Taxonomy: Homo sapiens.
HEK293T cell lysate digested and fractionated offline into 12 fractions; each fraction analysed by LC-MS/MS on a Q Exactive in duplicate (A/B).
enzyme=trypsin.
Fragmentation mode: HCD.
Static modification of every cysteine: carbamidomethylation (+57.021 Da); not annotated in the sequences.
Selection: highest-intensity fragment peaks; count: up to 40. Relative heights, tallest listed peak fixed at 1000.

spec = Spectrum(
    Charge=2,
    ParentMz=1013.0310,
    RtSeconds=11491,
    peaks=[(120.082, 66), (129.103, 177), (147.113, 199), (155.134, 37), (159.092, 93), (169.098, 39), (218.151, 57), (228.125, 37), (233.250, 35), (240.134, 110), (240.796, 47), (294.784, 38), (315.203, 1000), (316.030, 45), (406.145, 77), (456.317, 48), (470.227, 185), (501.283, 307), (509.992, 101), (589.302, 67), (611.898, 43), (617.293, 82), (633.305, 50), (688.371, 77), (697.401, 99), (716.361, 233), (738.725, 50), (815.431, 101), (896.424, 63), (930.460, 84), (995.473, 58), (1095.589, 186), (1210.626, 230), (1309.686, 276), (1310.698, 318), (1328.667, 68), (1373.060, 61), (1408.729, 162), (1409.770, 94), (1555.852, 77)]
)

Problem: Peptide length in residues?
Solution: It has 18 residues.

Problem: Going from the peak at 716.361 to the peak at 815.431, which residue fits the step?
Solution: Spacing 99.070 -> valine (V), residue mass 99.068.

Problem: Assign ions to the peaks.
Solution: 147.113 -> y(1) +K | 218.151 -> y(2) +A | 315.203 -> y(3) +P | 501.283 -> y(4) +W | 697.401 -> y(6) +PV | 1095.589 -> y(10) | 1210.626 -> y(11) +D | 1309.686 -> y(12) +V | 240.134 -> b(2) +[-17.0265]-QK | 470.227 -> b(4) +TE | 617.293 -> b(5) +F | 716.361 -> b(6) +V | 815.431 -> b(7) +V | 930.460 -> b(8) +D | 129.103 -> y(1)-H2O | 589.302 -> a(5) | 688.371 -> a(6) | 169.098 -> int. PA | 120.082 -> F immonium | 159.092 -> W immonium | 1310.698 -> y(12) isotope

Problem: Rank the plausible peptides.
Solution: [-17.0265]-QKTEFVVDNGLNPVWPAK (99%)

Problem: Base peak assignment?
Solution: m/z 315.203 is y(3): the last 3 residues (PAK), charge 1+.

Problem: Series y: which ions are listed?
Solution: y1, y2, y3, y4, y6, y10, y11 and y12.

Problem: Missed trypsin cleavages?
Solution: The sequence shows 1: after K2.